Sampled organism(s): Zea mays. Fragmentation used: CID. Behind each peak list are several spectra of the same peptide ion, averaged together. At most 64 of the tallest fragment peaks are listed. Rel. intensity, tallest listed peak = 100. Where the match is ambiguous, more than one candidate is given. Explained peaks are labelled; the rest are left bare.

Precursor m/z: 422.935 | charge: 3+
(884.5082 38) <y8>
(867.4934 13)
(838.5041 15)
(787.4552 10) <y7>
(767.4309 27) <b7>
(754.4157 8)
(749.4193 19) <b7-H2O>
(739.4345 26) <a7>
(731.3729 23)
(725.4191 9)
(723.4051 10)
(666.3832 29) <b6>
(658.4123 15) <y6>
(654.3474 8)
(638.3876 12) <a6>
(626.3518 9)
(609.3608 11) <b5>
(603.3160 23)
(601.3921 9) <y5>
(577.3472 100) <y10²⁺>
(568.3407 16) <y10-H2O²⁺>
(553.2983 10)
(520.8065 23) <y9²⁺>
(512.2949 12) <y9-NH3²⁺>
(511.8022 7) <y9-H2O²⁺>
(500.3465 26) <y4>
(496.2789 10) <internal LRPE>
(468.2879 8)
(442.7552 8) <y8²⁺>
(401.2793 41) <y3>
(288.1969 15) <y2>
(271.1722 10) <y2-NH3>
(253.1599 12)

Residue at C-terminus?
Arginine, R.

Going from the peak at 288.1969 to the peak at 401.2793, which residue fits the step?
gap=113.0824; residue=leucine or isoleucine (L/I); residue mass=113.0841

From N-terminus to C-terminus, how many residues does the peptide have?
11 residues in total.

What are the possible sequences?
ILRPEGTVILR
Confidence: 99%
Next best: nothing close

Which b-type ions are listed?
b5, b6 and b7.

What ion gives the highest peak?
The ion observed at m/z 577.3472 is y10²⁺. It represents the last 10 residues (LRPEGTVILR), charge 2+.